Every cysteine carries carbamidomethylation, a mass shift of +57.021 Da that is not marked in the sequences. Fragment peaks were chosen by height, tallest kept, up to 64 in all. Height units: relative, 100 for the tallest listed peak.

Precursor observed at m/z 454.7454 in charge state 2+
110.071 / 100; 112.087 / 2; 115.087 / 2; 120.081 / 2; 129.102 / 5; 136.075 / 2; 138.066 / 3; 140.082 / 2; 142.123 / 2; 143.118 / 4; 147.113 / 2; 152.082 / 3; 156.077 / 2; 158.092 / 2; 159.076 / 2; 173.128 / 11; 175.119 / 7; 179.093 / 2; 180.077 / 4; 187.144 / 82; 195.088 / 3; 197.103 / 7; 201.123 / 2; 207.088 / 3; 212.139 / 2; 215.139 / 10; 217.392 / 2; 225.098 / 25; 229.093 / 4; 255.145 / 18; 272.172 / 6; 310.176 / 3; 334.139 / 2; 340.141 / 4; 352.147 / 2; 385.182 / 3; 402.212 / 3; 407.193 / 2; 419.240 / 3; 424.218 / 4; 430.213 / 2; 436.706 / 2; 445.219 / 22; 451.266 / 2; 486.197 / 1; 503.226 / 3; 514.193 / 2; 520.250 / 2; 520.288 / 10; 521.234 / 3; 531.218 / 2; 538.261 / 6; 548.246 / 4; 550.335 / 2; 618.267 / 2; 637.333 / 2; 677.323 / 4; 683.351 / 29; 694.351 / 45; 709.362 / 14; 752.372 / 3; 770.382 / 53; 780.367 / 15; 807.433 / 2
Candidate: TLGVNNYK, probability 99%
Modified residues: none; Molecular formula: C40H65N11O13; Error: -0.1 ppm; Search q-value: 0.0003; Organism: Phaffia rhodozyma; Observed mass: 907.476 Da
Annotation:
mz,ion
129.102,y1-H2O
136.075,imm. Y
147.113,y1
187.144,a2
215.139,b2
310.176,y2
385.182,int GVNN
407.193,y3-NH3
424.218,y3
520.250,y4-H2O
521.234,y4-NH3
538.261,y4
637.333,y5
677.323,y6-NH3
694.351,y6
807.433,y7
Probable co-eluting peptide: HSYTFPR (2+, m/z 454.23): y1 175.119, b2 225.098, y2 272.172, y3 419.240, y4 520.288, y5 683.351, y6 770.382

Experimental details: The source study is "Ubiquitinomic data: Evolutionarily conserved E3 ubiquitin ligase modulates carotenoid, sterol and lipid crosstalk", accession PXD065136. The sample material stems from Phaffia rhodozyma. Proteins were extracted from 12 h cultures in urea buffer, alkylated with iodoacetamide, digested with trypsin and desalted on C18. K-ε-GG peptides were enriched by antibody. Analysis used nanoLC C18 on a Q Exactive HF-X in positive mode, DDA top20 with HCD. Conditions of this sample: strain: CBS 6938; material: cells; time: 12 h culture; extract: K-ε-GG ubiquitin remnant peptide enrichment. The protease here was trypsin. Instrument: Q Exactive HF-X (fragmentation by HCD).